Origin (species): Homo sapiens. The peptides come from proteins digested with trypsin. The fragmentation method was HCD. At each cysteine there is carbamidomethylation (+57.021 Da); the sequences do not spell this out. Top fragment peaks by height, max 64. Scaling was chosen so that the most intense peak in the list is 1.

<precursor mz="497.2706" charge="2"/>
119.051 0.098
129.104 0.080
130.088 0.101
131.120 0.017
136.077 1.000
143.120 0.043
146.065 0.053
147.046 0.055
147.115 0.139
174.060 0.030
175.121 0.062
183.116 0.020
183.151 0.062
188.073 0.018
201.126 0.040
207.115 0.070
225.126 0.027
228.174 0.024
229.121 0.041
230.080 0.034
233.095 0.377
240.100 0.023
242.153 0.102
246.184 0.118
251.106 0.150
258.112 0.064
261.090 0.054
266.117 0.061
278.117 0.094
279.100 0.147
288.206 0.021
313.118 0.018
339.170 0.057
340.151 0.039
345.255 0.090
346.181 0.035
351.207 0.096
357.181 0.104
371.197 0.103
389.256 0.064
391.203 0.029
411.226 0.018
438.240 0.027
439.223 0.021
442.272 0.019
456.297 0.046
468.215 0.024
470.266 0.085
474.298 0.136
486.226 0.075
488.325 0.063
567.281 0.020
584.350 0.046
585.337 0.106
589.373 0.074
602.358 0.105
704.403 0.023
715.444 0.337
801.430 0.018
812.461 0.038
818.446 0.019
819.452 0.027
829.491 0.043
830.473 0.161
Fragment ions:
- 147.115: y1
- 246.184: y2
- 345.255: y3
- 474.298: y4
- 602.358: y5
- 715.444: y6
- 830.473: y7
- 279.100: b2
- 129.104: y1-H2O
- 130.088: y1-NH3
- 228.174: y2-H2O
- 584.350: y5-H2O
- 585.337: y5-NH3
- 812.461: y7-H2O
- 261.090: b2-H2O
- 251.106: a2
- 201.126: int. N(deam)L-CO
- 229.121: int. N(deam)L
- 240.100: int. QE-H2O
- 242.153: int. LQ
- 258.112: int. QE
- 357.181: int. N(deam)LQ
- 371.197: int. LQE
- 470.266: int. LQEV
- 486.226: int. N(deam)LQE
- 136.077: Y immonium
Hits:
1. YN(deam)LQEVVK (99%)
Chemical formula: C45H72N10O15; Cleavages seen: 7 of 7; Observed mass: 992.527 Da; Order not fixed by the main ion series: none